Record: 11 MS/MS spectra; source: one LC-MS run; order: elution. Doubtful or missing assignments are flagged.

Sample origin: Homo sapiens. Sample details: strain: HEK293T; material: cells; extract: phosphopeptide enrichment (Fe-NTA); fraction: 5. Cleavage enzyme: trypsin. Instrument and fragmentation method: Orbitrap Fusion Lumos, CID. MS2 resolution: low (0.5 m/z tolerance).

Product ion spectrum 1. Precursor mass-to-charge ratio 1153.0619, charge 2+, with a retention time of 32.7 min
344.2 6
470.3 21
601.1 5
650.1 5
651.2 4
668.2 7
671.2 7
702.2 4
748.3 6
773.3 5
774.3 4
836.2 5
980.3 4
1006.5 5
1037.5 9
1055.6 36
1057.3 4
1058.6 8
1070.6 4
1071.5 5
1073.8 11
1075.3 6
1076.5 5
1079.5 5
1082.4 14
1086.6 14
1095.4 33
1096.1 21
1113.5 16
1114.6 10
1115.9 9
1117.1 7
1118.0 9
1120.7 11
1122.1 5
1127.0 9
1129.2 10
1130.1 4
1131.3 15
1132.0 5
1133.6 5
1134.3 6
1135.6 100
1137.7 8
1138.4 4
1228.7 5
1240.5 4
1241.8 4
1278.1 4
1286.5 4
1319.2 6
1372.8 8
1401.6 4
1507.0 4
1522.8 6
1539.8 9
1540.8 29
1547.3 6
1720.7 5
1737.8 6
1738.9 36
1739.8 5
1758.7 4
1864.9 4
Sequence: [TMT6plex]-NGS[Phospho]PTPAGSLGGGAVATAGGPGSR
Match probability: 90%
Modified residues: a TMT 6/10/11-plex tag on the N-terminus and phosphorylation on S3; Elemental formula: C89[13C]4H155N29[15N]O36P; Calculated monoisotopic mass: 2304.1062 Da; Taxon: Homo sapiens
Marked peaks: b3-H3PO4 at 470.3 | y19 at 1539.8 | b5-H3PO4 at 668.2 | b5-H2O at 748.3 | y19-NH3 at 1522.8 | b1 at 344.2 | y21 at 1737.8 | y9 at 773.3 | y21-NH3 at 1720.7 | b7-H3PO4 at 836.2 | b18-NH3 at 1758.7 | y8 at 702.2 | b9-H3PO4 at 980.3

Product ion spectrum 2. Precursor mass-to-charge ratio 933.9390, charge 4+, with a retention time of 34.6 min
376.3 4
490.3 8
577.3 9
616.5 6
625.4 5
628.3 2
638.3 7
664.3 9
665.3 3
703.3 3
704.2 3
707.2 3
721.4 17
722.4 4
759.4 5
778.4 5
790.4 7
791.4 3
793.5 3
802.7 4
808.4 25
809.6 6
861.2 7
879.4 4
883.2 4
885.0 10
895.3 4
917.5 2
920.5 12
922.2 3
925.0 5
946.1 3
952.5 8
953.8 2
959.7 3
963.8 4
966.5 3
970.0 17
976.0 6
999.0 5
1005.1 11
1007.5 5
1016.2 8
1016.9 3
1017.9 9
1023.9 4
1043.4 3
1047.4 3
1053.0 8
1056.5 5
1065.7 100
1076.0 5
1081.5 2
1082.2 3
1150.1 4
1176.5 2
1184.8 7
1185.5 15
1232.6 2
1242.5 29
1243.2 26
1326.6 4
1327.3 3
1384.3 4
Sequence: [TMT6plex]-AGSSASS[Phospho]PPSASSSPHPSAAVPAADPADSASGSSNK[TMT6plex]
Match probability: 25%
Next best: [TMT6plex]-AGSSASSPPSASSS[Phospho]PHPSAAVPAADPADSASGSSNK[TMT6plex], 20%; [TMT6plex]-AGSSASSPPSASSSPHPS[Phospho]AAVPAADPADSASGSSNK[TMT6plex], 10%; [TMT6plex]-AGS[Phospho]SASSPPSASSSPHPSAAVPAADPADSASGSSNK[TMT6plex], 5%
Localization is not certain.
Marked peaks (first sequence): b21^2 at 1065.7 | b25^2 or b26-H3PO4^2 at 1242.5 | y6 at 808.4 | y5 at 721.4 | b24^2 at 1185.5 | y3 at 577.3 | y4 at 664.3 | y2 at 490.3 | y6-H2O at 790.4 | y6 iso1 at 809.6 | b7-H3PO4 at 759.4 | b28^2 at 1384.3 | y7 at 879.4 | y1 at 376.3 | b27^2 at 1326.6 | y5 iso1 at 722.4 | y4 iso1 at 665.3 | y9 at 1081.5

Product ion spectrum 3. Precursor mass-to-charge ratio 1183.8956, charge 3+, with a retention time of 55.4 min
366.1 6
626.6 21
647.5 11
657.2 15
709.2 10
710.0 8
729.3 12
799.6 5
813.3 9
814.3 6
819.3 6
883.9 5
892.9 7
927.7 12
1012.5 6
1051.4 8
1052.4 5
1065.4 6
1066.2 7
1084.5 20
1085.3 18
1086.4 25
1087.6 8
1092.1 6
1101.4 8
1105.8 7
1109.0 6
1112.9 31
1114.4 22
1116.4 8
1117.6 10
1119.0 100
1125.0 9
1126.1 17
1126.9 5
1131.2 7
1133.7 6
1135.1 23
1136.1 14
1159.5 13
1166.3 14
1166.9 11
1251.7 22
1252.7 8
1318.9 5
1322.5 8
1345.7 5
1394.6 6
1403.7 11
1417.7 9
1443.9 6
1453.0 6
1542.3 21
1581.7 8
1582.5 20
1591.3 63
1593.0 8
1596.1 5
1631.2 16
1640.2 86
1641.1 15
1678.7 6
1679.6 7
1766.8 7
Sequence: [TMT6plex]-AAK[TMT6plex]PGPAEAPS[Phospho]PTASPSGDAS[Phospho]PPATAPYDPR
Match probability: 65%
Next best: [TMT6plex]-AAK[TMT6plex]PGPAEAPS[Phospho]PTAS[Phospho]PSGDASPPATAPYDPR, 10%; [TMT6plex]-AAK[TMT6plex]PGPAEAPSPTAS[Phospho]PSGDAS[Phospho]PPATAPYDPR, 10%
Localization is not certain.
Taxon: Homo sapiens
Marked peaks (first sequence): b29^2 at 1640.2 | b9 or y11 at 1251.7 | b19^2 at 1114.4 | b9^2 or y11^2 at 626.6 | y10 at 1084.5 | b28^2 at 1582.5 | b29-NH3^2 or b29-H2O^2 at 1631.2 | b3 at 729.3 | b15-H2O^2 at 927.7 | y5 at 647.5 | b11-H3PO4^2 at 709.2 | b11-H3PO4 at 1417.7 | b7 or y30-H3PO4^3 at 1051.4 | y21^2 or b20-H3PO4^2 at 1101.4 | y12 at 1322.5 | y15 at 1581.7 | b14-H2O at 1766.8 | y16 iso1 at 1679.6 | b14^2 at 892.9 | y16 at 1678.7 | b19-H3PO4^2 at 1065.4 | y7 at 819.3

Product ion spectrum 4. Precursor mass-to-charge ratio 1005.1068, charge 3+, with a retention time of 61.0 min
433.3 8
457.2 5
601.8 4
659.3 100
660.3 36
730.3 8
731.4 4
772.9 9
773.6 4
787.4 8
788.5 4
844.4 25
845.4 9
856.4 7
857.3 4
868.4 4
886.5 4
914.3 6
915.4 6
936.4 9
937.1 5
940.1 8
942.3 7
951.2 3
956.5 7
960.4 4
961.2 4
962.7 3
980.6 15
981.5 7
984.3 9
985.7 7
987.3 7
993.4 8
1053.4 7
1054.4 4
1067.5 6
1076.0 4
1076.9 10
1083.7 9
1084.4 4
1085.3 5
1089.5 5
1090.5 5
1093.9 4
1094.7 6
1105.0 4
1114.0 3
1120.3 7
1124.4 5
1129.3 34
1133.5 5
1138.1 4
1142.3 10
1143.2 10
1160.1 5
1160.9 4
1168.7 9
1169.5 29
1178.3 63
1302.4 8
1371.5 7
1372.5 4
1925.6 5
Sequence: [TMT6plex]-TGS[Phospho]PSSSASAC[Carbamidomethyl]S[Phospho]PGGMLSSAGGAPEGK[TMT6plex]
Match probability: 55%
Next best: [TMT6plex]-TGSPS[Phospho]SSASAC[Carbamidomethyl]S[Phospho]PGGMLSSAGGAPEGK[TMT6plex], 10%; [TMT6plex]-TGS[Phospho]PSS[Phospho]SASAC[Carbamidomethyl]SPGGMLSSAGGAPEGK[TMT6plex], 5%; [TMT6plex]-TGS[Phospho]PS[Phospho]SSASAC[Carbamidomethyl]SPGGMLSSAGGAPEGK[TMT6plex], 5%
Localization is not certain.
Marked peaks (first sequence): y4 at 659.3 | b23^2 at 1178.3 | y4 iso1 at 660.3 | y7 at 844.4 | b22^2 or b10 at 1142.3 | b20-H2O^2 or b20-NH3^2 at 1076.9 | y7 iso1 at 845.4 | y15^2 at 772.9 | y17^2 at 936.4 | b8 at 984.3 | y2 at 433.3 | b11 at 1302.4 | y5 at 730.3 | y6 at 787.4 | b9-H2O at 1053.4 | b12-H3PO4 at 1371.5 | y16^2 at 856.4 | y8 at 915.4 | y21^2 at 1094.7 | b3-H3PO4 at 457.2 | y10 at 1089.5 | b22-H2O^2 at 1133.5 | b10-H2O at 1124.4 | b12-H3PO4 iso1 at 1372.5 | y22^2 at 1138.1 | y11^2 at 601.8 | b21-H2O^2 at 1105.0 | b9-H2O iso1 at 1054.4 | y6 iso1 at 788.5 | y5 iso1 at 731.4 | b21^2 at 1114.0

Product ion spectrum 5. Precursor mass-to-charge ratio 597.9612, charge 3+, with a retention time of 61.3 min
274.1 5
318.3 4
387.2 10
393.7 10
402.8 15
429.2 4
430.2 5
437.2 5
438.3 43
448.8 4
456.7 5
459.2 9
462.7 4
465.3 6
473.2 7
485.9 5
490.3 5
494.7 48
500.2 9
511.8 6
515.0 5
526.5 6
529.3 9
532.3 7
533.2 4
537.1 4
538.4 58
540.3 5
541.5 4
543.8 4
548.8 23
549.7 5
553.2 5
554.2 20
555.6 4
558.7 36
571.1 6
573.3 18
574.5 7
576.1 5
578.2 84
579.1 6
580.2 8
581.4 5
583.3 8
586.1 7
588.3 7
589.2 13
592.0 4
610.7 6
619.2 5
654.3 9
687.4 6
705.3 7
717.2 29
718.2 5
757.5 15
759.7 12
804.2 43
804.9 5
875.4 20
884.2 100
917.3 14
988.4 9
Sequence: [TMT6plex]-LSSSTVAISYS[Phospho]PDR
Match probability: 99%
Modified residues: a TMT 6/10/11-plex tag on the N-terminus and phosphorylation on S11; Elemental formula: C71[13C]4H124N18[15N]O29P; Calculated monoisotopic mass: 1790.8655 Da; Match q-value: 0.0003; Taxon: Homo sapiens
Marked peaks: b9^2 at 538.4 | y8^2 or b8^2 at 494.7 | y6 at 804.2 | b7^2 at 438.3 | y5 at 717.2 | b7 at 875.4 | y4 at 554.2 | y6^2 or b6^2 at 402.8 | y7 at 917.3 | y11-H3PO4^2 at 589.2 | y3 at 387.2 | b11-H3PO4^2 at 654.3 | y7^2 at 459.2 | b9-H2O^2 at 529.3 | y8 at 988.4 | b5 at 705.3 | b5-H2O at 687.4 | y5 iso1 at 718.2 | b2 at 430.2 | y5-H3PO4 at 619.2

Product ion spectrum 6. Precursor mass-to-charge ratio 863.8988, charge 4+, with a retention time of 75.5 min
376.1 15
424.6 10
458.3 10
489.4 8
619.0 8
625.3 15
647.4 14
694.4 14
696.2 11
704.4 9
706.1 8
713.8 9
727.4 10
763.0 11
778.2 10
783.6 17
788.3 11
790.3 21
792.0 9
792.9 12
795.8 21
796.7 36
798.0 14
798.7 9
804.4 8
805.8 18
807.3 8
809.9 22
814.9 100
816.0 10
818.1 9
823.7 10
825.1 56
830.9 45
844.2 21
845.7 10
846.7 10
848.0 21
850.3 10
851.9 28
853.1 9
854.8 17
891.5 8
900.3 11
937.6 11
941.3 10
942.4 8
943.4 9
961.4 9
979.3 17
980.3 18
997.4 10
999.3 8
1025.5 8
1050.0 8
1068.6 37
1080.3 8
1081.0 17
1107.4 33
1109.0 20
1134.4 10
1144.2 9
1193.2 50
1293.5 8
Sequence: [TMT6plex]-TS[Phospho]PVTASDPAGPSYAAATLQASSAASSAS[Phospho]PVSR
Match probability: 75%
Next best: [TMT6plex]-T[Phospho]SPVTASDPAGPSYAAATLQASSAASSAS[Phospho]PVSR, 5%
Localization is not certain.
Marked peaks (first sequence): y25^2 at 1193.2 | b8 at 1068.6 | y23^2 at 1109.0 | y7 at 783.6 | y5 at 625.3 | b4 at 694.4 | y9 at 941.3 | b21^2 at 1134.4 | y4 at 458.3 | b11 at 1293.5 | y9 iso1 at 942.4 | b19-H2O^2 at 1025.5 | b20-H3PO4^2 at 1050.0

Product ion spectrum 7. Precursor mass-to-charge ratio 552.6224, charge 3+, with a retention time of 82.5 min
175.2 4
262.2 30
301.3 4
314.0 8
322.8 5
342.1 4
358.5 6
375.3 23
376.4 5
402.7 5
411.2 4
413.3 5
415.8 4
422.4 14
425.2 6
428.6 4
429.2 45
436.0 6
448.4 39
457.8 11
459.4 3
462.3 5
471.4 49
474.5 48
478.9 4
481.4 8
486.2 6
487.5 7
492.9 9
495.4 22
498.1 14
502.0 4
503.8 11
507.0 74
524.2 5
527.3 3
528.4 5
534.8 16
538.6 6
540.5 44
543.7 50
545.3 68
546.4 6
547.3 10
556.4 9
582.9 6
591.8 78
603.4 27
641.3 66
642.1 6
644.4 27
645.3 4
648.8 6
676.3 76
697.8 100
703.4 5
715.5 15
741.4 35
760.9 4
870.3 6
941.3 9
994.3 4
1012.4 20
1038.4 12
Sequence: [TMT6plex]-TS[Phospho]SLDGAAVAVLSR
Match probability: 40%
Next best: [TMT6plex]-TSS[Phospho]LDGAAVAVLSR, 40%; [TMT6plex]-T[Phospho]SSLDGAAVAVLSR, 15%
Localization is not certain.
Taxon: Homo sapiens
Marked peaks (first sequence): b12^2 at 697.8 | b10^2 at 591.8 | b8^2 at 507.0 | y5 at 545.3 | b11^2 at 641.3 | b7^2 at 471.4 | y4 at 474.5 | b13^2 at 741.4 | y2 at 262.2 | y6 at 644.4 | y3 at 375.3 | b8 at 1012.4 | y7 at 715.5 | y9^2 or b7-H3PO4^2 at 422.4 | b2 or b8-H2O^2 at 498.1 | b8-H3PO4^2 at 457.8 | b7 at 941.3 | b9^2 at 556.4 | b10-H2O^2 at 582.9 | y5 iso1 at 546.4 | b6 at 870.3 | y6^2 at 322.8 | y3 iso1 at 376.4 | y6 iso1 at 645.3 | y1 at 175.2

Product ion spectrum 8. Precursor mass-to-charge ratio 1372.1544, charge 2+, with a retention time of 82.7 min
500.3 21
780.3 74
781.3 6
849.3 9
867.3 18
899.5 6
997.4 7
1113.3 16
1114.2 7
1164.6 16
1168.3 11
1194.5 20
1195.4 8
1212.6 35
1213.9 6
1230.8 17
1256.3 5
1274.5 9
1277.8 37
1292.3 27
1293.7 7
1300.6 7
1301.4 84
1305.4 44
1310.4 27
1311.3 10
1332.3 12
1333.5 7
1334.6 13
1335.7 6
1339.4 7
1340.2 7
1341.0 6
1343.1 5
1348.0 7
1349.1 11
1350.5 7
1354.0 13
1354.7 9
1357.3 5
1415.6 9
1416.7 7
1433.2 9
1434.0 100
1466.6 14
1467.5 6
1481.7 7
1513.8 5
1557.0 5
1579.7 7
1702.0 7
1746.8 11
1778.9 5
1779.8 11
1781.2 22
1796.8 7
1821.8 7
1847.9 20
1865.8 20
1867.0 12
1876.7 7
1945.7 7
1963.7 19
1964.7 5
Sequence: [TMT6plex]-SFNSDSPSIIGVPSETQTS[Phospho]PVER
Match probability: 85%
Next best: [TMT6plex]-SFNSDSPSIIGVPSETQT[Phospho]SPVER, 10%
Localization is not certain.
Modified residues: a TMT 6/10/11-plex tag on the N-terminus and phosphorylation on S19; Elemental formula: C111[13C]4H185N29[15N]O45P; Calculated monoisotopic mass: 2742.2952 Da; Taxon: Homo sapiens
Marked peaks (first sequence): b5 at 780.3 | b10 at 1277.8 | y11-H3PO4 at 1212.6 | y11 at 1310.4 | y4 at 500.3 | b16 at 1847.9 | y18-H3PO4 at 1865.8 | y18 at 1963.7 | b6 at 867.3 | b9 at 1164.6 | y13 at 1466.6 | b11 at 1334.6 | y18-H3PO4 iso1 at 1867.0 | b15 at 1746.8 | y16 at 1779.8 | y11 iso1 at 1311.3 | b12-H2O at 1415.6 | b6-H2O at 849.3 | y14-H3PO4 at 1481.7 | y14 at 1579.7 | y8 at 997.4 | b5 iso1 at 781.3 | y13 iso1 at 1467.5 | b11 iso1 at 1335.7 | y8-H3PO4 at 899.5 | b13-NH3 at 1513.8 | y17-H3PO4 at 1778.9 | y18 iso1 at 1964.7

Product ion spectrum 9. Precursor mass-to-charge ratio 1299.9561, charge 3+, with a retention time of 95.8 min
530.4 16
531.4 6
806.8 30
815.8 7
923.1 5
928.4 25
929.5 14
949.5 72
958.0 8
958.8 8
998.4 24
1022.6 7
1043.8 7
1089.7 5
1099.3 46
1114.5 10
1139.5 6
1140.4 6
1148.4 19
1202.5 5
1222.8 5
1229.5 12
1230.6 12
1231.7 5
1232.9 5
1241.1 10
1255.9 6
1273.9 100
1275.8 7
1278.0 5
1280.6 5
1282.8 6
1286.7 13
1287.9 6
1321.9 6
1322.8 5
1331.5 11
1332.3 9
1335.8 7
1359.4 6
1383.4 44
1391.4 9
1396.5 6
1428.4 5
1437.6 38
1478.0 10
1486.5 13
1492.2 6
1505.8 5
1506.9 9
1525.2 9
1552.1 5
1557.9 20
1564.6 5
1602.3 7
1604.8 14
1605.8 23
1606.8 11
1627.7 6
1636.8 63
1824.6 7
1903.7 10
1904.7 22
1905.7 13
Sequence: [TMT6plex]-ASPITNDGEDEFVPSDGLDK[TMT6plex]DEYTFS[Phospho]PGK[TMT6plex]
Match probability: 75%
Next best: [TMT6plex]-ASPITNDGEDEFVPSDGLDK[TMT6plex]DEYT[Phospho]FSPGK[TMT6plex], 10%
Localization is not certain.
Taxon: Homo sapiens
Marked peaks (first sequence): b20^2 at 1273.9 | y13-H3PO4^2 at 949.5 | y15^2 at 1099.3 | b7 at 928.4 | y13^2 at 998.4 | y17-H3PO4^2 at 1148.4 | y3 at 530.4 | b13 at 1604.8 | b7 iso1 at 929.5 | b10 at 1229.5 | b21^2 at 1331.5 | b16 at 1903.7 | b9 at 1114.5 | y8-H3PO4 at 1139.5 | y3 iso1 at 531.4 | b12 at 1505.8

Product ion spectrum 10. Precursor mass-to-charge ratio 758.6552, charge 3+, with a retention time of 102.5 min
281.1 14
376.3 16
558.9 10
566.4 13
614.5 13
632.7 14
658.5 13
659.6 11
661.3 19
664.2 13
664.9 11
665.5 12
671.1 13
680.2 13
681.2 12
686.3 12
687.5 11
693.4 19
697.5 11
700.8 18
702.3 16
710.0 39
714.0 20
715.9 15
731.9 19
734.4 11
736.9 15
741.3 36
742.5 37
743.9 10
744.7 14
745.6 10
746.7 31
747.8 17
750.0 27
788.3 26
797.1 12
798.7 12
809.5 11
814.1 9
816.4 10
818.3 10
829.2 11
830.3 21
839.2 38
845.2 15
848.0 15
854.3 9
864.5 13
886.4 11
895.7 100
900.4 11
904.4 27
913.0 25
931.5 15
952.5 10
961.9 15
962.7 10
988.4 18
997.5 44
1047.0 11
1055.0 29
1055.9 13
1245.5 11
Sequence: [TMT6plex]-M[Oxidation]GVMSS[Phospho]PTENSFTLDADF
Match probability: 30%
Next best: [TMT6plex]-MGVM[Oxidation]SS[Phospho]PTENSFTLDADF, 25%
Localization is not certain.
Marked peaks (first sequence): b14-H2O^2 at 895.7 | b16^2 at 997.5 | b13-H2O^2 at 839.2 | b17^2 at 1055.0 | b14^2 at 904.4 | b15-H3PO4^2 at 913.0 | b13^2 at 848.0 | b15^2 at 961.9 | y2 at 281.1 | b4 at 664.2 | b10^2 at 680.2 | b6-H2O at 900.4 | b9 at 1245.5

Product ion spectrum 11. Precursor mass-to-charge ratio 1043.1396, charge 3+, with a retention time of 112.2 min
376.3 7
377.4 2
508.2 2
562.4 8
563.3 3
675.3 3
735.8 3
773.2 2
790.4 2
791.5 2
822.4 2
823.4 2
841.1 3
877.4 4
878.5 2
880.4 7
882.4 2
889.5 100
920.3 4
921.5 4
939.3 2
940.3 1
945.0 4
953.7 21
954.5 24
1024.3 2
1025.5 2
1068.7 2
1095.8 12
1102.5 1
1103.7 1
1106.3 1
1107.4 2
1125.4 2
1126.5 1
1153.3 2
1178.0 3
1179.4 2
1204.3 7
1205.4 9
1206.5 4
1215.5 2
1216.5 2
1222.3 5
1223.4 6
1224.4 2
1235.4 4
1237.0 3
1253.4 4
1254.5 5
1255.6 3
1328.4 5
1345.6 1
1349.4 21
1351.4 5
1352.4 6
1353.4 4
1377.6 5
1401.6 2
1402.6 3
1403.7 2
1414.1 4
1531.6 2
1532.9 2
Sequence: [Acetyl]-MEEPQS[Phospho]DPSVEPPLSQETFSDLWK[TMT6plex]
Match probability: 90%
Next best: [Acetyl]-MEEPQSDPS[Phospho]VEPPLSQETFSDLWK[TMT6plex], 5%
Localization is not certain.
Modified residues: acetylation on the N-terminus, phosphorylation on S6 and a TMT 6/10/11-plex tag on K24; Elemental formula: C132[13C]4H205N29[15N]O50PS; Calculated monoisotopic mass: 3126.3984 Da; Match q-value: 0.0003; Taxon: Homo sapiens
Marked peaks (first sequence): y14^2 at 953.7 | b10-NH3 at 1205.4 | y2 at 562.4 | b10-H2O at 1204.3 | y1 at 376.3 | b11 at 1351.4 | y8 at 1254.5 | b10 at 1222.3 | y5 at 877.4 | b11-H3PO4 at 1253.4 | b10-NH3 iso1 at 1206.5 | y8 iso1 at 1255.6 | b21-H3PO4^2 at 1178.0 | y3 at 675.3 | y5 iso1 at 878.5 | b7 at 939.3 | y1 iso1 at 377.4 | b7 iso1 at 940.3